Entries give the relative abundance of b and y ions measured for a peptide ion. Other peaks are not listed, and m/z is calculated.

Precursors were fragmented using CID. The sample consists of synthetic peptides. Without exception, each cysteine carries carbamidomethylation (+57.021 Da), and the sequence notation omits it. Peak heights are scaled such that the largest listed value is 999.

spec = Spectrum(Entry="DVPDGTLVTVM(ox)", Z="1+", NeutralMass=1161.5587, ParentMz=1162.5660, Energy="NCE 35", moz=np.array([366.17, 427.18, 465.24, 484.20, 578.32, 585.25, 679.37, 698.34, 736.39, 797.40, 851.42, 898.45, 948.47, 997.52, 1047.54]), y=np.array([7, 7, 60, 43, 32, 28, 5, 145, 41, 625, 10, 312, 999, 618, 16]), assignment=["y(3)", "b(4)", "y(4)", "b(5)", "y(5)", "b(6)", "y(6)", "b(7)", "y(7)", "b(8)", "y(8)", "b(9)", "y(9)", "b(10)", "y(10)"])

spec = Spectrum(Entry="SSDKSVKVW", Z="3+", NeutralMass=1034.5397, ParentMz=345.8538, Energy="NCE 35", moz=np.array([175.07, 205.10, 209.60, 253.12, 266.17, 290.10, 304.17, 309.68, 366.70, 373.73, 416.23, 418.19, 431.25, 432.26, 474.76, 505.23, 531.33, 604.29, 618.36, 732.39]), y=np.array([143, 107, 18, 35, 32, 33, 40, 105, 11, 73, 134, 50, 999, 238, 546, 21, 71, 7, 42, 8]), assignment=["b(2)", "y(1)", "b(4)²⁺", "b(5)²⁺", "y(4)²⁺", "b(3)", "y(2)", "y(5)²⁺", "b(7)²⁺", "y(6)²⁺", "b(8)²⁺", "b(4)", "y(7)²⁺", "y(3)", "y(8)²⁺", "b(5)", "y(4)", "b(6)", "y(5)", "b(7)"])

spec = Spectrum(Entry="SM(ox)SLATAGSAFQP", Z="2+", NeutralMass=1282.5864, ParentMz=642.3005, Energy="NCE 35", moz=np.array([235.07, 244.13, 322.11, 391.20, 435.19, 462.23, 506.23, 549.27, 606.29, 607.28, 677.33, 678.31, 735.33, 778.37, 822.37, 849.41, 893.40, 962.49, 1040.47, 1049.53, 1168.53, 1196.56]), y=np.array([18, 58, 6, 46, 88, 92, 281, 100, 601, 460, 313, 407, 76, 414, 272, 225, 145, 16, 359, 10, 999, 4]), assignment=["b(2)", "y(2)", "b(3)", "y(3)", "b(4)", "y(4)", "b(5)", "y(5)", "y(6)", "b(6)", "y(7)", "b(7)", "b(8)", "y(8)", "b(9)", "y(9)", "b(10)", "y(10)", "b(11)", "y(11)", "b(12)", "y(12)"])

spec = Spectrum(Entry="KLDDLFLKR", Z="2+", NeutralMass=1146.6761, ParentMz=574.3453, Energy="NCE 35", moz=np.array([175.12, 242.19, 282.19, 293.17, 303.21, 357.21, 366.70, 396.24, 416.30, 423.24, 453.76, 472.24, 487.29, 510.30, 563.37, 585.32, 676.45, 732.39, 791.48, 845.48, 906.50, 973.57, 1019.59]), y=np.array([440, 103, 6, 11, 164, 313, 4, 67, 404, 52, 364, 416, 208, 999, 596, 60, 720, 118, 563, 205, 839, 387, 616]), assignment=["y(1)", "b(2)", "y(4)²⁺", "b(5)²⁺", "y(2)", "b(3)", "b(6)²⁺", "y(6)²⁺", "y(3)", "b(7)²⁺", "y(7)²⁺", "b(4)", "b(8)²⁺", "y(8)²⁺", "y(4)", "b(5)", "y(5)", "b(6)", "y(6)", "b(7)", "y(7)", "b(8)", "y(8)"])

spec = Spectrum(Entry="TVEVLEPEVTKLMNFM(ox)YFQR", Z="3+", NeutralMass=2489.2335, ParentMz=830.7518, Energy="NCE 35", moz=np.array([303.18, 307.16, 330.17, 380.68, 429.23, 450.25, 454.21, 511.23, 542.32, 576.75, 613.31, 613.34, 633.29, 669.88, 671.36, 697.34, 735.40, 747.87, 760.34, 768.41, 792.42, 797.40, 861.92, 865.96, 897.46, 907.41, 1021.00, 1021.46, 1094.54, 1097.57, 1152.50, 1158.57, 1195.10, 1225.67, 1265.58, 1338.75, 1393.68, 1469.79, 1583.83]), y=np.array([102, 21, 501, 64, 583, 169, 157, 220, 600, 83, 392, 392, 75, 187, 999, 321, 384, 745, 435, 190, 282, 423, 46, 131, 214, 391, 384, 869, 209, 205, 150, 346, 153, 87, 211, 126, 17, 40, 25]), assignment=["y(2)", "y(4)²⁺", "b(3)", "y(5)²⁺", "b(4)", "y(3)", "y(6)²⁺", "y(7)²⁺", "b(5)", "y(8)²⁺", "y(4)", "b(11)²⁺", "y(9)²⁺", "b(12)²⁺", "b(6)", "y(10)²⁺", "b(13)²⁺", "y(11)²⁺", "y(5)", "b(7)", "b(14)²⁺", "y(12)²⁺", "y(13)²⁺", "b(15)²⁺", "b(8)", "y(6)", "b(17)²⁺", "y(7)", "b(18)²⁺", "b(10)", "y(8)", "b(19)²⁺", "y(19)²⁺", "b(11)", "y(9)", "b(12)", "y(10)", "b(13)", "b(14)"])

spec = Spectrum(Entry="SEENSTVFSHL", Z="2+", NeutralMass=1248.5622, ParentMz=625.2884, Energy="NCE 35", moz=np.array([217.08, 269.16, 346.12, 352.19, 356.19, 452.73, 460.17, 503.26, 517.25, 547.20, 559.74, 602.33, 648.25, 703.38, 747.32, 790.41, 894.38, 904.45, 981.42, 1033.49, 1118.47]), y=np.array([43, 16, 39, 1, 36, 7, 64, 233, 30, 43, 999, 112, 4, 55, 45, 56, 12, 69, 6, 96, 50]), assignment=["b(2)", "y(2)", "b(3)", "y(6)²⁺", "y(3)", "y(8)²⁺", "b(4)", "y(4)", "y(9)²⁺", "b(5)", "b(10)²⁺", "y(5)", "b(6)", "y(6)", "b(7)", "y(7)", "b(8)", "y(8)", "b(9)", "y(9)", "b(10)"])

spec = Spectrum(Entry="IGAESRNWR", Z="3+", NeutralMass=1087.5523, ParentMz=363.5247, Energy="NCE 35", moz=np.array([171.11, 175.12, 242.15, 307.67, 316.17, 359.69, 371.19, 424.21, 457.73, 458.22, 459.73, 475.24, 488.24, 614.33]), y=np.array([64, 8, 11, 5, 3, 7, 8, 36, 1, 9, 436, 11, 999, 1]), assignment=["b(2)", "y(1)", "b(3)", "b(6)²⁺", "y(4)²⁺", "y(5)²⁺", "b(4)", "y(6)²⁺", "b(8)²⁺", "b(5)", "y(7)²⁺", "y(3)", "y(8)²⁺", "b(6)"])

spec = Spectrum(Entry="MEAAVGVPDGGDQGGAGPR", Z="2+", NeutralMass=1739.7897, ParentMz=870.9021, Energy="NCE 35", moz=np.array([261.09, 272.17, 329.19, 332.13, 400.23, 403.16, 436.20, 457.25, 502.23, 514.27, 542.24, 559.25, 620.29, 642.33, 658.32, 669.82, 705.34, 740.86, 755.38, 757.36, 805.38, 814.38, 927.42, 984.45, 986.43, 1083.48, 1099.47, 1182.55, 1227.53, 1239.57, 1284.55, 1338.64, 1341.57, 1409.68, 1412.61, 1469.63, 1480.71, 1566.69]), y=np.array([1, 4, 4, 16, 6, 11, 4, 22, 23, 13, 33, 99, 6, 35, 325, 20, 19, 19, 14, 16, 9, 19, 10, 5, 23, 999, 11, 29, 9, 152, 7, 18, 4, 2, 12, 4, 4, 1]), assignment=["b(2)", "y(2)", "y(3)", "b(3)", "y(4)", "b(4)", "y(10)²⁺", "y(5)", "b(5)", "y(6)", "y(12)²⁺", "b(6)", "y(14)²⁺", "y(7)", "b(7)", "y(15)²⁺", "y(16)²⁺", "y(17)²⁺", "b(8)", "y(8)", "y(18)²⁺", "y(9)", "b(10)", "b(11)", "y(11)", "y(12)", "b(12)", "y(13)", "b(13)", "y(14)", "b(14)", "y(15)", "b(15)", "y(16)", "b(16)", "b(17)", "y(17)", "b(18)"])

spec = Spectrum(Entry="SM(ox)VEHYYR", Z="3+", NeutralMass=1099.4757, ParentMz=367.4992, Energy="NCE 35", moz=np.array([175.12, 235.07, 251.13, 300.63, 319.66, 334.14, 338.18, 382.16, 384.18, 433.71, 463.19, 501.25, 507.23, 600.24, 638.30, 763.31, 767.35]), y=np.array([33, 93, 27, 43, 137, 34, 57, 7, 66, 999, 29, 125, 185, 14, 18, 2, 1]), assignment=["y(1)", "b(2)", "y(3)²⁺", "b(5)²⁺", "y(4)²⁺", "b(3)", "y(2)", "b(6)²⁺", "y(5)²⁺", "y(6)²⁺", "b(4)", "y(3)", "y(7)²⁺", "b(5)", "y(4)", "b(6)", "y(5)"])

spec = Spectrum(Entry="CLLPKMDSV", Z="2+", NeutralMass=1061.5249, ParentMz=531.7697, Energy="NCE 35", moz=np.array([205.12, 274.12, 320.15, 338.67, 372.20, 387.21, 395.21, 451.19, 451.75, 473.23, 484.26, 579.28, 612.35, 676.33, 743.39, 789.42, 858.42, 902.50, 945.45]), y=np.array([35, 359, 7, 17, 1, 705, 37, 23, 5, 252, 28, 27, 5, 999, 19, 478, 67, 9, 47]), assignment=["y(2)", "b(2)", "y(3)", "y(6)²⁺", "b(6)²⁺", "b(3)", "y(7)²⁺", "y(4)", "y(8)²⁺", "b(8)²⁺", "b(4)", "y(5)", "b(5)", "y(6)", "b(6)", "y(7)", "b(7)", "y(8)", "b(8)"])

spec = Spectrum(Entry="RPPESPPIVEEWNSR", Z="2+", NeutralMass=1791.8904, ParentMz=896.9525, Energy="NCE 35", moz=np.array([254.16, 351.21, 381.20, 480.26, 487.28, 562.27, 567.29, 613.81, 657.33, 664.34, 691.32, 709.36, 721.85, 761.39, 770.38, 818.90, 820.36, 874.48, 919.43, 973.55, 1102.59, 1129.56, 1226.62, 1231.63, 1313.65, 1417.71, 1442.69, 1531.75, 1539.74, 1618.79, 1636.80]), y=np.array([5, 11, 40, 244, 108, 504, 171, 162, 103, 43, 711, 41, 73, 46, 101, 554, 86, 365, 95, 216, 999, 131, 424, 672, 541, 66, 67, 28, 213, 87, 278]), assignment=["b(2)", "b(3)", "b(7)²⁺", "b(4)", "b(9)²⁺", "y(4)", "b(5)", "y(10)²⁺", "y(11)²⁺", "b(6)", "y(5)", "b(12)²⁺", "y(12)²⁺", "b(7)", "y(13)²⁺", "y(14)²⁺", "y(6)", "b(8)", "y(7)", "b(9)", "b(10)", "y(9)", "y(10)", "b(11)", "y(11)", "b(12)", "y(12)", "b(13)", "y(13)", "b(14)", "y(14)"])